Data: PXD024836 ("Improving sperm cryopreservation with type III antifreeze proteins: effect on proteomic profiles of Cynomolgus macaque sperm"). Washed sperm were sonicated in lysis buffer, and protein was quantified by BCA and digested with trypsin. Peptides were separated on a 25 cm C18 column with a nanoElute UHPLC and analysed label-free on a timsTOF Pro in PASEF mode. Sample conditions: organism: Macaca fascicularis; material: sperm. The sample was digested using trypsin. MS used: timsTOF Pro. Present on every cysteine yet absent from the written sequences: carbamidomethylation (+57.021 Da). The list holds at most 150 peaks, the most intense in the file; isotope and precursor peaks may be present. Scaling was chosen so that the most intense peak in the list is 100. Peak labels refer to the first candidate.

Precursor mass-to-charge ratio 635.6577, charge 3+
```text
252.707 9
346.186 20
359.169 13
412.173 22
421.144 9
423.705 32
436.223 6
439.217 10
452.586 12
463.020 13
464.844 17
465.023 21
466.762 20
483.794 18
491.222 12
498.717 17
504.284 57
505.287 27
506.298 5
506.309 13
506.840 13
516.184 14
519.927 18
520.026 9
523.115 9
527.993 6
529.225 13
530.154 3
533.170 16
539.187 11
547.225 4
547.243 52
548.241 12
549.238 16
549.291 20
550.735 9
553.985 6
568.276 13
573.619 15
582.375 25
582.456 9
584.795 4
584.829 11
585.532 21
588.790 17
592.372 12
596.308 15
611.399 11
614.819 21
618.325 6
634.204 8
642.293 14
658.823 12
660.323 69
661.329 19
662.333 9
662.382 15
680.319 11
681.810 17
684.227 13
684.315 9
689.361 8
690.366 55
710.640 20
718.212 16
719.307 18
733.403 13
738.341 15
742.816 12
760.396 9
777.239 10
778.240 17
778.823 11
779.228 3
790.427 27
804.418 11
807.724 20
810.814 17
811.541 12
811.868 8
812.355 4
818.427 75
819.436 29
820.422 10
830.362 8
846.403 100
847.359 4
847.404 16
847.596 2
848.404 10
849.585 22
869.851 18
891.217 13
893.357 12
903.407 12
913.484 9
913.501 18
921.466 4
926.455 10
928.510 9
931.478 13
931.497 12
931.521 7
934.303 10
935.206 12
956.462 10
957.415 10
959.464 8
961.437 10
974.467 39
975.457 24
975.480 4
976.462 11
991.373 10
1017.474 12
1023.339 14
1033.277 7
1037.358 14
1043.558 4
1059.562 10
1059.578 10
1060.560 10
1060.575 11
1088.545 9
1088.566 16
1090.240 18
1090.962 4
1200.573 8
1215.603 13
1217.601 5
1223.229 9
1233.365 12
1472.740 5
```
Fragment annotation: 547.24 y4, 660.32 y5 +I, 846.40 y6 +W, 423.71 y6^2, 974.47 y7 +Q, 1215.60 y9 +QL, 504.28 b5, 690.37 b6 +W, 818.43 b7 +Q, 931.50 b8 +L, 1059.58 b9 +Q, 529.23 y4-H2O, 956.46 y7-H2O, 913.50 b8-H2O, 614.82 b10-NH3^2, 790.43 a7, 505.29 b5 13C, 661.33 y5 13C, 662.33 y5 13C2, 819.44 b7 13C, 847.40 y6 13C, 848.40 y6 13C2, 1060.58 b9 13C
Likeliest peptide: HLGPVWQLQWIEQDR
Posterior probability: 99%
Alternative assignments: n/a
Elemental formula: C88H129N25O23
Monoisotopic mass: 1903.9693 Da
Backbone bonds with an ion: 7 of 14
Precursor neutral mass: 1903.951 Da
Stretches of unproven order: H1-V5, E12-R15